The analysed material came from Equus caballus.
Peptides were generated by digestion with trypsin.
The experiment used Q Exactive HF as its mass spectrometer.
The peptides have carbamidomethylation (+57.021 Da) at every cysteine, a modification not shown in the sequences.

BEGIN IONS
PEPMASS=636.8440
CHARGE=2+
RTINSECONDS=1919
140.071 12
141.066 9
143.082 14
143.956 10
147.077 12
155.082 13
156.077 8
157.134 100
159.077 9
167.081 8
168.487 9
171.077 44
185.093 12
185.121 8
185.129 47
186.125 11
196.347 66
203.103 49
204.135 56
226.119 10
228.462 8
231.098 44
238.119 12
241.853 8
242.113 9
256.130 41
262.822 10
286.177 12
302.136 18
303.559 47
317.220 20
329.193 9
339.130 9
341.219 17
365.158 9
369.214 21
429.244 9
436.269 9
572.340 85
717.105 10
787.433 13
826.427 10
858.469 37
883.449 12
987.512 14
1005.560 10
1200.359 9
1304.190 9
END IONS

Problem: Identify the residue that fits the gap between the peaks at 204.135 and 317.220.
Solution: The residue matching the gap of 113.085 is leucine or isoleucine (L/I), residue mass 113.084.

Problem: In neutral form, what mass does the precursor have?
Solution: Subtract 1.00728 from the m/z and multiply the result by 2: 1271.673 Da.

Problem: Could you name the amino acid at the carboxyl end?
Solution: Residue: lysine (K).

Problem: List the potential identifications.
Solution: ALTEASQPSAIGK
Probability: 0.99

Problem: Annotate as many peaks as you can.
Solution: 157.134 -> a2 | 572.340 -> y6 | 204.135 -> y2 | 185.129 -> b2 | 256.130 -> internal PSA | 858.469 -> y9 | 369.214 -> internal PSAI | 317.220 -> y3 | 302.136 -> internal TEA | 987.512 -> y10 | 787.433 -> y8 | 286.177 -> b3 | 238.119 -> internal PSA-18 | 186.125 -> y2-18

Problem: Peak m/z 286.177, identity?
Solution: Ion: b3. m/z: 286.177. Corresponds to the first 3 residues (ALT), charge 1+.

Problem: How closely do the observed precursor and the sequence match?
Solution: Using the theoretical m/z of 636.8433, one obtains an error of +1.0 ppm.